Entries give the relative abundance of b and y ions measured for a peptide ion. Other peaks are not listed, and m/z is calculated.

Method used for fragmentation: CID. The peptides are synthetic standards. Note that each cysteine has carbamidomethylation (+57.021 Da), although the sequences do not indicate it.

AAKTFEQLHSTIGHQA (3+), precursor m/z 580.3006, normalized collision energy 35
(178.090,1) <y3^2+>
(218.114,8) <y2>
(260.150,1) <b5^2+>
(263.143,1) <y5^2+>
(271.176,8) <b3>
(355.172,4) <y3>
(357.182,1) <y7^2+>
(372.224,10) <b4>
(388.701,1) <b7^2+>
(412.194,9) <y4>
(425.712,11) <y8^2+>
(445.243,1) <b8^2+>
(482.254,6) <y9^2+>
(513.772,62) <b9^2+>
(519.293,5) <b5>
(525.278,6) <y5>
(546.283,11) <y10^2+>
(557.288,46) <b10^2+>
(607.812,5) <b11^2+>
(610.805,10) <y11^2+>
(626.326,15) <y6>
(648.335,8) <b6>
(664.354,6) <b12^2+>
(684.339,45) <y12^2+>
(692.865,8) <b13^2+>
(713.358,32) <y7>
(734.863,62) <y13^2+>
(761.394,100) <b14^2+>
(776.394,6) <b7>
(798.910,21) <y14^2+>
(825.423,2) <b15^2+>
(834.429,3) <y15^2+>
(850.417,12) <y8>
(889.478,13) <b8>
(963.501,2) <y9>
(1026.537,1) <b9>
(1091.559,1) <y10>
(1113.569,1) <b10>
(1214.616,1) <b11>
(1220.602,1) <y11>
(1327.700,1) <b12>
(1367.670,1) <y12>
(1384.722,2) <b13>

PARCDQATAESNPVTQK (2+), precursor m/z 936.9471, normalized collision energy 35
(275.171,2) <y2>
(325.198,5) <b3>
(376.219,20) <y3>
(450.703,1) <b8^2+>
(475.287,2) <y4>
(485.229,4) <b4>
(486.222,1) <b9^2+>
(487.251,1) <y9^2+>
(550.743,3) <b10^2+>
(572.340,45) <y5>
(573.293,9) <y11^2+>
(594.259,3) <b11^2+>
(600.256,69) <b5>
(637.323,1) <y12^2+>
(651.281,11) <b12^2+>
(686.383,10) <y6>
(694.836,1) <y13^2+>
(699.807,12) <b13^2+>
(728.314,12) <b6>
(749.341,8) <b14^2+>
(773.415,27) <y7>
(799.352,19) <b7>
(852.902,9) <y15^2+>
(863.894,16) <b16^2+>
(888.421,5) <y16^2+>
(900.399,14) <b8>
(902.458,13) <y8>
(971.436,19) <b9>
(973.495,14) <y9>
(1074.543,12) <y10>
(1100.479,47) <b10>
(1145.580,8) <y11>
(1187.511,14) <b11>
(1273.638,44) <y12>
(1301.554,100) <b12>
(1388.665,4) <y13>
(1398.607,1) <b13>
(1497.675,43) <b14>
(1548.696,3) <y14>
(1598.723,11) <b15>
(1726.781,2) <b16>

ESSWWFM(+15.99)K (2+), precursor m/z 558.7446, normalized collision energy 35
(217.082,1) <b2>
(294.148,12) <y2>
(304.114,1) <b3>
(314.152,1) <y4^2+>
(407.191,8) <y5^2+>
(441.217,62) <y3>
(450.707,12) <y6^2+>
(490.193,2) <b4>
(494.223,1) <y7^2+>
(627.296,100) <y4>
(676.273,2) <b5>
(813.375,10) <y5>
(823.341,1) <b6>
(900.407,9) <y6>
(970.376,3) <b7>
(987.439,1) <y7>

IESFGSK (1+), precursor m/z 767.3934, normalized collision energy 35
(234.145,3) <y2>
(243.134,3) <b2>
(291.166,14) <y3>
(330.166,4) <b3>
(438.235,19) <y4>
(477.234,1) <b4>
(525.267,100) <y5>
(534.256,3) <b5>
(621.288,7) <b6>
(654.309,18) <y6>

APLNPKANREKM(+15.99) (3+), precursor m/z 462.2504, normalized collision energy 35
(166.053,2) <y1>
(169.097,5) <b2>
(212.099,1) <y3^2+>
(282.181,1) <b3>
(290.150,1) <y4^2+>
(294.148,1) <y2>
(311.190,1) <b6^2+>
(347.171,1) <y5^2+>
(382.690,3) <y6^2+>
(396.224,7) <b4>
(403.730,1) <b8^2+>
(423.191,2) <y3>
(446.737,6) <y7^2+>
(481.780,1) <b9^2+>
(493.277,1) <b5>
(495.263,37) <y8^2+>
(546.301,2) <b10^2+>
(552.285,24) <y9^2+>
(579.292,1) <y4>
(608.827,100) <y10^2+>
(610.349,27) <b11^2+>
(621.372,1) <b6>
(657.353,38) <y11^2+>
(693.335,2) <y5>
(764.372,2) <y6>
(989.520,1) <y8>

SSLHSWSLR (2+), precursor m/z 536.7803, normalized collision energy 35
(175.071,4) <b2>
(175.119,4) <y1>
(256.627,1) <b5^2+>
(288.155,3) <b3>
(288.203,3) <y2>
(349.666,1) <b6^2+>
(375.235,15) <y3>
(393.182,90) <b7^2+>
(393.206,90) <y6^2+>
(425.214,29) <b4>
(449.725,40) <b8^2+>
(449.748,40) <y7^2+>
(493.264,11) <y8^2+>
(512.246,21) <b5>
(561.314,29) <y4>
(648.346,100) <y5>
(698.326,5) <b6>
(785.358,39) <b7>
(785.405,39) <y6>
(898.442,8) <b8>
(898.489,8) <y7>